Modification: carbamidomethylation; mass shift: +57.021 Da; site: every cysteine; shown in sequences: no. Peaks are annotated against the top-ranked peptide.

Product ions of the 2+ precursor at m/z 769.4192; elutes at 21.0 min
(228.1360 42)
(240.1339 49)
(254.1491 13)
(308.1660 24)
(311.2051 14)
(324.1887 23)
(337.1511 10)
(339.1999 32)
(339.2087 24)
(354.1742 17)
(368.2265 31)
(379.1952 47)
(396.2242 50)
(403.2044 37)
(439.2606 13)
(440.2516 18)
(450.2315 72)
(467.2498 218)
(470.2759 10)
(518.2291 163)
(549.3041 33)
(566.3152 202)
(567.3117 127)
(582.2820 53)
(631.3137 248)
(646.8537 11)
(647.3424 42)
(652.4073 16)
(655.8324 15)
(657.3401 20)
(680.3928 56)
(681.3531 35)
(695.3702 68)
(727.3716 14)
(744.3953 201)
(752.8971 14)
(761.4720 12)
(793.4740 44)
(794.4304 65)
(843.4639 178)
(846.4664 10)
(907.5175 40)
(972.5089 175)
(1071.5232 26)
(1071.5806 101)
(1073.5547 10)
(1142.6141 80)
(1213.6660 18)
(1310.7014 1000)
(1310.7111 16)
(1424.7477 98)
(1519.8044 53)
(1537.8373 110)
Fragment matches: y3 403.2044, y4 518.2291, y5 631.3137, y6 744.3953, y7 843.4639, y8 972.5089, y9 1071.5806, y10 1142.6141, y11 1213.6660, y12 1310.7111, y13 1424.7477, b2 228.1360, b4 396.2242, b7 695.3702, b8 794.4304, b9 907.5175, y6-NH3 727.3716, y12-H2O++ 646.8537, y12-NH3++ 647.3424, b3-NH3 308.1660, b4-NH3 379.1952, b5-NH3 450.2315, b6-NH3 549.3041, a4 368.2265, precursor 1537.8373, internal-PAA 240.1339, internal-PAAV 339.1999, internal-NPAA 354.1742, internal-PAAVEV 567.3117
Sequences that fit: {"INPAAVEVLLDNNR": 0.99}
Molecular formula: C66H112N20O22
Calculated mass: 1536.8260 Da
Precursor error: -1.4 ppm
Share of listed intensity explained: 53%
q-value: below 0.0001
Protein: Glycoside hydrolase family 31 (Amuc_1008, B2UQU9)
Protein positions: 50-63
Taxon: Akkermansia muciniphila
Stretches of unproven order: N12-R14

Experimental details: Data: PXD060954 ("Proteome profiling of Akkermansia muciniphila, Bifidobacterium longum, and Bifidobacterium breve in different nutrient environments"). In terms of species, the sample is from Akkermansia muciniphila ATCC BAA-835. Peptides were produced with trypsin as the protease. Mass spectrometer used: timsTOF Pro.